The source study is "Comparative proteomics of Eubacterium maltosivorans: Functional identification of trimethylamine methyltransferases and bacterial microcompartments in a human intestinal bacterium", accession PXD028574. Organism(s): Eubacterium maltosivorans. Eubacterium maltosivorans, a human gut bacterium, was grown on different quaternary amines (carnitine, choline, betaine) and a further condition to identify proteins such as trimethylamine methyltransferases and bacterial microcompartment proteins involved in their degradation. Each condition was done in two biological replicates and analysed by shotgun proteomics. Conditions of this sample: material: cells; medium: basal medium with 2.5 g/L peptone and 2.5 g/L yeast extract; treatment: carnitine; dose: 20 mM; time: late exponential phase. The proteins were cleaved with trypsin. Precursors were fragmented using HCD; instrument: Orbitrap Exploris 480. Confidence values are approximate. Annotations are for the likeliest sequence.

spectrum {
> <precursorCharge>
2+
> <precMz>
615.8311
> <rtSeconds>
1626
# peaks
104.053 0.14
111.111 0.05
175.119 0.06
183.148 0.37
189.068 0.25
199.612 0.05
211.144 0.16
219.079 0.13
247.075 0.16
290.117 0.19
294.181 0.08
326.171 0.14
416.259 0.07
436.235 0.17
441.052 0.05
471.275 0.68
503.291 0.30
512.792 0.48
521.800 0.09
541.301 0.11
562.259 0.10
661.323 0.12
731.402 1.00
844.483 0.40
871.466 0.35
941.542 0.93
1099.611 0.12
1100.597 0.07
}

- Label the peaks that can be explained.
  104.053 = imm M; 175.119 = y1; 183.148 = PI-28 internal; 189.068 = b2; 211.144 = PI internal; 290.117 = b3; 326.171 = PID internal; 416.259 = y4; 471.275 = y9^2+; 503.291 = y5; 512.792 = y10-18^2+; 521.800 = y10^2+; 541.301 = y11-18^2+; 731.402 = y7; 844.483 = y8; 941.542 = y9; 1099.611 = y11

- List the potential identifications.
  MGTPIDLSAVAR
How sure: almost certain, 99%
Runners-up: nothing close